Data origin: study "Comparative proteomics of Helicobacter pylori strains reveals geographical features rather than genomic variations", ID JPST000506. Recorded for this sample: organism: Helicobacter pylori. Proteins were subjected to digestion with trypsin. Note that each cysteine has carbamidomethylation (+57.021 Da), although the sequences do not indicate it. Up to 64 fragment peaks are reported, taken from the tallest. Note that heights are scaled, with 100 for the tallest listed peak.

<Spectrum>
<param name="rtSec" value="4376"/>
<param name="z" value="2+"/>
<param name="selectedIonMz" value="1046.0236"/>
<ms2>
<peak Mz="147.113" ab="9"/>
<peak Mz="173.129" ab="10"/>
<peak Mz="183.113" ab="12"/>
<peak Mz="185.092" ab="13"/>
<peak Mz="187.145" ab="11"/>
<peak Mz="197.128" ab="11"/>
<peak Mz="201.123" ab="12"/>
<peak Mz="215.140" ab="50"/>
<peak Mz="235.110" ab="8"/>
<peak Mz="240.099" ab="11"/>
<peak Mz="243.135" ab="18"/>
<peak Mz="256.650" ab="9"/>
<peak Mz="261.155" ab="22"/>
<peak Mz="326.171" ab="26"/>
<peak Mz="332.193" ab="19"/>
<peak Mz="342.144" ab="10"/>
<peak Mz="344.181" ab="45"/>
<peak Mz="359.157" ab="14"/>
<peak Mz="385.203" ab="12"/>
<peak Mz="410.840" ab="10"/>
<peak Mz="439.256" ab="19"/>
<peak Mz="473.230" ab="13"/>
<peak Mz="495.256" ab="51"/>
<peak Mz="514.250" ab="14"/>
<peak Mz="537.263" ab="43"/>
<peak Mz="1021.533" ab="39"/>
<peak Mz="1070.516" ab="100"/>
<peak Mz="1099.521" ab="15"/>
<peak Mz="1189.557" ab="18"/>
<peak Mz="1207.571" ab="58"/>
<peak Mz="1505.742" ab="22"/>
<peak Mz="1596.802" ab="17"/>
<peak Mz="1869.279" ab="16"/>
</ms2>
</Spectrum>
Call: EITIEGQIHPESYVYANK, probability 99%
PTMs: none
Calculated monoisotopic mass: 2090.0320 Da
Precursor mass error: +0.3 ppm
Share of listed intensity explained: 69%
Cleavages seen: 9 of 17
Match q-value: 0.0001
Order not fixed by the main ion series: E1-I2, I4-E5, G6-I8, P10-V14
Peak annotations: 147.113 = y1, 261.155 = y2, 332.193 = y3, 495.256 = y4, 1070.516 = y9, 1207.571 = y10, 1505.742 = y13, 243.135 = b2, 344.181 = b3, 1021.533 = b9, 1596.802 = b14, 1189.557 = y10-H2O, 326.171 = b3-H2O, 439.256 = b4-H2O, 215.140 = a2, 235.110 = int YA